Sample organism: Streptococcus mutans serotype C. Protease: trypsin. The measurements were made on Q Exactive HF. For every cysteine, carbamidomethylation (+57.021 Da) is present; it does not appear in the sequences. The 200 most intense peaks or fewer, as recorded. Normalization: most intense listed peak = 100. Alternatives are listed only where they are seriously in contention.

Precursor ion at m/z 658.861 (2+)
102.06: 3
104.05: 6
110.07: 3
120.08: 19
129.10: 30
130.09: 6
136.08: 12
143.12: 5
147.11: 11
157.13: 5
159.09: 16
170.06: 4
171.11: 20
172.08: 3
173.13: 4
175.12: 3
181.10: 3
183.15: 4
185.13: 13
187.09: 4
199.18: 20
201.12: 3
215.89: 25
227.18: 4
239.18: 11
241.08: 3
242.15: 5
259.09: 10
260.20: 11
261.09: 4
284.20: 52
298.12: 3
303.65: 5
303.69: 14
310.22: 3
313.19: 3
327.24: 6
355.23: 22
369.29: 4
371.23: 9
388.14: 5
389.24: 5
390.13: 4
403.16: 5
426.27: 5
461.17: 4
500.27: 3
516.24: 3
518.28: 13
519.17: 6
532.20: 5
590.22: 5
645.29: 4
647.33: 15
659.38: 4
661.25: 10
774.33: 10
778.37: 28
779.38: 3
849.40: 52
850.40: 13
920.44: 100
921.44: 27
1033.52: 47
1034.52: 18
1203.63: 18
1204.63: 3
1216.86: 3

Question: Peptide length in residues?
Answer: The peptide has 12 residues.

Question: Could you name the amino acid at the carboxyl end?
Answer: Residue: lysine (K).

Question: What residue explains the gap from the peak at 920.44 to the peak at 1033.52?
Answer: The distance between the peaks is 113.08, which fits the residue mass of leucine or isoleucine (L/I), 113.08.

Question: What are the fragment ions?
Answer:
* 147.11 = y1
* 260.20 = y2
* 389.24 = y3
* 518.28 = y4
* 647.33 = y5
* 778.37 = y6
* 849.40 = y7
* 920.44 = y8
* 1033.52 = y9
* 1203.63 = y11
* 171.11 = b2
* 284.20 = b3
* 129.10 = y1-H2O
* 130.09 = y1-NH3
* 371.23 = y3-H2O
* 500.27 = y4-H2O
* 143.12 = a2
* 157.13 = internal IA-CO
* 185.13 = internal IA
* 199.18 = internal II-CO
* 227.18 = internal II
* 241.08 = internal EE-H2O
* 259.09 = internal EE
* 261.09 = internal ME
* 355.23 = internal GIIA
* 388.14 = internal EEE
* 390.13 = internal MEE
* 403.16 = internal AAME
* 519.17 = internal MEEE
* 102.06 = imm E
* 104.05 = imm M
* 779.38 = y6 iso1
* 850.40 = y7 iso1
* 921.44 = y8 iso1
* 1034.52 = y9 iso1
* 1204.63 = y11 iso1

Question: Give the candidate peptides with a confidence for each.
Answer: {"IGIIAAMEEELK": "99%"}

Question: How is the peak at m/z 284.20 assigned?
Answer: Assignment for m/z 284.20: b3, i.e. the first 3 residues (IGI), charge 1+.